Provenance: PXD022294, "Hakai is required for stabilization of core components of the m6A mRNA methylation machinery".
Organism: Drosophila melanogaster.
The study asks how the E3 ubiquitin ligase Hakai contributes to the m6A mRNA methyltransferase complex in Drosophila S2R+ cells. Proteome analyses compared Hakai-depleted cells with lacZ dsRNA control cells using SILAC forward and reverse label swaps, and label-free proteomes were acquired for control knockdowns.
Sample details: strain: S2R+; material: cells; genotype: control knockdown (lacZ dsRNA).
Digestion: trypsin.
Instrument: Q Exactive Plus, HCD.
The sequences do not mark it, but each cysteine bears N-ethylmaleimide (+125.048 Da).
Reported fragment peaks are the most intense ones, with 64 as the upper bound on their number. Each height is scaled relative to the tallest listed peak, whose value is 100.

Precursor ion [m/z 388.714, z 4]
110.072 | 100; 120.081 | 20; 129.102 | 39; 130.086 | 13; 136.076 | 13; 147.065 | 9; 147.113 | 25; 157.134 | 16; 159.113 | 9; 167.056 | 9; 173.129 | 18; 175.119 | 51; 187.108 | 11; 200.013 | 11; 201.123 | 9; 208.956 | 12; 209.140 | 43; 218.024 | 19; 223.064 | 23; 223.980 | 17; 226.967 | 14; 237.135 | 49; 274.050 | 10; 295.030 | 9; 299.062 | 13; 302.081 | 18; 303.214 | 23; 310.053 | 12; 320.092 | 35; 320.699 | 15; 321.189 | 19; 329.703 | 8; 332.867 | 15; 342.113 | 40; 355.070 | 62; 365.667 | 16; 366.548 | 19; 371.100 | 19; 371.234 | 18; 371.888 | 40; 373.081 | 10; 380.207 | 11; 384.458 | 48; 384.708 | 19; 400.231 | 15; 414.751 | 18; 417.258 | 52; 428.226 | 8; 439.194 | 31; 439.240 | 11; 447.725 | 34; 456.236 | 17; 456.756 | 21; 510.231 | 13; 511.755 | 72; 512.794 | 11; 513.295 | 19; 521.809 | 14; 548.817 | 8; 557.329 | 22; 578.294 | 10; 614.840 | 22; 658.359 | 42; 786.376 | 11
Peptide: HVSDAIRDQLNKR
ID confidence: 0.99
Modified residues: none; Calculated monoisotopic mass: 1550.8277 Da; Bond coverage: 9 of 12; Species: Drosophila melanogaster; Residues the ladder does not order: H1-V2, I6-D8
Ions assigned:
110.072 | 100 imm H; 120.081 | 20 ?; 129.102 | 39 ?; 130.086 | 13 ?; 136.076 | 13 ?; 147.065 | 9 ?; 147.113 | 25 ?; 157.134 | 16 ?; 159.113 | 9 internal VS-CO; 167.056 | 9 ?; 173.129 | 18 ?; 175.119 | 51 y1; 187.108 | 11 internal VS; 200.013 | 11 ?; 201.123 | 9 ?; 208.956 | 12 ?; 209.140 | 43 a2; 218.024 | 19 ?; 223.064 | 23 ?; 223.980 | 17 ?; 226.967 | 14 ?; 237.135 | 49 b2; 274.050 | 10 ?; 295.030 | 9 ?; 299.062 | 13 ?; 302.081 | 18 ?; 303.214 | 23 y2; 310.053 | 12 ?; 320.092 | 35 ?; 320.699 | 15 ?; 321.189 | 19 y5-NH3^2+; 329.703 | 8 y5^2+; 332.867 | 15 ?; 342.113 | 40 ?; 355.070 | 62 ?; 365.667 | 16 ?; 366.548 | 19 ?; 371.100 | 19 ?; 371.234 | 18 ?; 371.888 | 40 y9^3+; 373.081 | 10 ?; 380.207 | 11 ?; 384.458 | 48 prec-NH3^4+; 384.708 | 19 prec-NH3^4+ 13C; 400.231 | 15 y3-NH3; 414.751 | 18 ?; 417.258 | 52 y3; 428.226 | 8 ?; 439.194 | 31 b4; 439.240 | 11 y11^3+; 447.725 | 34 b8^2+; 456.236 | 17 ?; 456.756 | 21 y7-NH3^2+; 510.231 | 13 b5; 511.755 | 72 b9^2+; 512.794 | 11 ?; 513.295 | 19 y8-NH3^2+; 521.809 | 14 y8^2+; 548.817 | 8 y9-NH3^2+; 557.329 | 22 y9^2+; 578.294 | 10 ?; 614.840 | 22 y10^2+; 658.359 | 42 y11^2+; 786.376 | 11 ?